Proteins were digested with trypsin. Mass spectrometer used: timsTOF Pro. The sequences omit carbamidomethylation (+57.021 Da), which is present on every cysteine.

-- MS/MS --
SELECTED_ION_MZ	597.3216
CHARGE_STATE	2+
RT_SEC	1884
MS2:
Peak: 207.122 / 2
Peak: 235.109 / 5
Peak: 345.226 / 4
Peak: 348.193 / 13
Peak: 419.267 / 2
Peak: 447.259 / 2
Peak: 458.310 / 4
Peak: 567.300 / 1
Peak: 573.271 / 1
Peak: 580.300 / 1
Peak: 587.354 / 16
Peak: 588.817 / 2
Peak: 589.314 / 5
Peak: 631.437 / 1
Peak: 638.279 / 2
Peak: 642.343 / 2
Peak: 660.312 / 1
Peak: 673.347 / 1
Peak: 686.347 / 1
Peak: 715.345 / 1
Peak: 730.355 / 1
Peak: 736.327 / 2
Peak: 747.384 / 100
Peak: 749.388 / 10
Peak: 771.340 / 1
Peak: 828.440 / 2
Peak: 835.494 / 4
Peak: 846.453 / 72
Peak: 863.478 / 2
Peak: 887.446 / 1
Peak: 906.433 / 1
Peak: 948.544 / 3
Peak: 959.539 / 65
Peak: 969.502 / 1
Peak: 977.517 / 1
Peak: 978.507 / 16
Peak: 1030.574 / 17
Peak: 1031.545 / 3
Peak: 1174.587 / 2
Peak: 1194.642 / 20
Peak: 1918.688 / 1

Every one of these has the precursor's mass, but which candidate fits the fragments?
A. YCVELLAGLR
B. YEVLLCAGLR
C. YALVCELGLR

It is C, YALVCELGLR. Counting the matched b and y ions gives 3 for A, 3 for B and 11 for C.

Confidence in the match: 0.99
Peak identities: {"y3": 345.226, "y4": 458.310, "y5": 587.354, "y6": 747.384, "y7": 846.453, "y8": 959.539, "y9": 1030.574, "b2": 235.109, "b3": 348.193, "b4": 447.259, "b8": 906.433, "y6-NH3": 730.355, "y7-H2O": 828.440, "a4": 419.267}